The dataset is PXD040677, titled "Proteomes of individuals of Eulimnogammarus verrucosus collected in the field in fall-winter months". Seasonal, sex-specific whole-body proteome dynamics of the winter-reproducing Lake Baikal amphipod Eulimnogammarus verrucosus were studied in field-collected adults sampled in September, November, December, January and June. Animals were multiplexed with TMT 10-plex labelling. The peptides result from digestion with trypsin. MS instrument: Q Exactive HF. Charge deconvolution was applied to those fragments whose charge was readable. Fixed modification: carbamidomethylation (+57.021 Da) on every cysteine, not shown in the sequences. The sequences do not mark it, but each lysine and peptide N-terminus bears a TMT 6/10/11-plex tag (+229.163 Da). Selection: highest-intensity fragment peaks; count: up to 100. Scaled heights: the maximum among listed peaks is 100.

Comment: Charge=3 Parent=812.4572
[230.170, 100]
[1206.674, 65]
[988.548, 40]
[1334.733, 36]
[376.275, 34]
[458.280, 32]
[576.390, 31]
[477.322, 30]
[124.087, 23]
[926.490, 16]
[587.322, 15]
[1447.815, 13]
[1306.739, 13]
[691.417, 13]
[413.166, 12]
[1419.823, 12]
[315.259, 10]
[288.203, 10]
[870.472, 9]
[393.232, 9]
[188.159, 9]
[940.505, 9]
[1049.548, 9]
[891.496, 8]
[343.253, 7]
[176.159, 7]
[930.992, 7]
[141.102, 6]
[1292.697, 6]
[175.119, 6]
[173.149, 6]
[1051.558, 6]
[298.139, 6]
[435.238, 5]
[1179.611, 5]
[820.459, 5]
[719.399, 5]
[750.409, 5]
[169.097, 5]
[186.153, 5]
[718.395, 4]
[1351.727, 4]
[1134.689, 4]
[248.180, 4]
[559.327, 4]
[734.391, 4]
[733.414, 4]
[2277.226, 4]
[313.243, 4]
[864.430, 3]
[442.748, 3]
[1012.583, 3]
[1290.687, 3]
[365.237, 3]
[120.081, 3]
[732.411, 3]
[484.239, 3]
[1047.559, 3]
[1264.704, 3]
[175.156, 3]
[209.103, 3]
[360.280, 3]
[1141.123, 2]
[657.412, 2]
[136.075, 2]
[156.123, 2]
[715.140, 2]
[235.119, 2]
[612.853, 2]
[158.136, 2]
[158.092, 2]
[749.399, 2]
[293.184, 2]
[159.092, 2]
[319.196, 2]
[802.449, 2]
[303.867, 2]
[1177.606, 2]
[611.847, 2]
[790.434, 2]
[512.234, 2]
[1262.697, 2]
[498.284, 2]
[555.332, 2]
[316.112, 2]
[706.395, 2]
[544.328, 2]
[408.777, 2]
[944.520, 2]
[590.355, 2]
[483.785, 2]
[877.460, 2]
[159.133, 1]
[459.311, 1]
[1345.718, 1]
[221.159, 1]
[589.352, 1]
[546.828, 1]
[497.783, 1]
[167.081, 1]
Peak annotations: -
Putative IDs: none found